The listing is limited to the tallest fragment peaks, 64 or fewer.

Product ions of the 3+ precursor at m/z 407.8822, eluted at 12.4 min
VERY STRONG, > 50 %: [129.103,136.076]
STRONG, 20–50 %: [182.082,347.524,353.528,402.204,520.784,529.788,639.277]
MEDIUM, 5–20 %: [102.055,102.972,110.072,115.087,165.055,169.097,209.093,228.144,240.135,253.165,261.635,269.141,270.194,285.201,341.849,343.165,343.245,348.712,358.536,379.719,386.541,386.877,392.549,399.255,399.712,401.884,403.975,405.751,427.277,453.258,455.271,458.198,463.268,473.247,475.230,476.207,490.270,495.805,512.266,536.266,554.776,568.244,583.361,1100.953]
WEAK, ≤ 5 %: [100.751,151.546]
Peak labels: imm(Y) = 136.076, y1 = 182.082, b4++ = 228.144, b2-NH3 = 253.165, b2 = 270.194, precursor-H2O+++ = 401.884, precursor-NH3+++ = 402.204, b7++ = 405.751, a4 = 427.277, b4 = 455.271, internal-ARDD = 458.198, b8++ = 463.268, b9-NH3++ = 512.266, b9++ = 520.784, y9++ = 554.776, y4 = 568.244, b5 = 583.361, y5 = 639.277
Interpretation: IRANKARDDY
Reliability: 50%
Also possible: LRANKARDDY (confidence 50%)
Observed mass: 1220.625 Da

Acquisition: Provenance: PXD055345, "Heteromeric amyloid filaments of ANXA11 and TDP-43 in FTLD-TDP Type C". Origin (species): Homo sapiens. Sample details: material: prefrontal cortex, sarkosyl-insoluble filament extract; clinical group: FTLD-TDP type C; extract: sarkosyl-insoluble, chymotrypsin digest; fraction: 5. Cleavage enzyme: chymotrypsin. Spectra were acquired by HCD fragmentation; the instrument was Q Exactive Plus.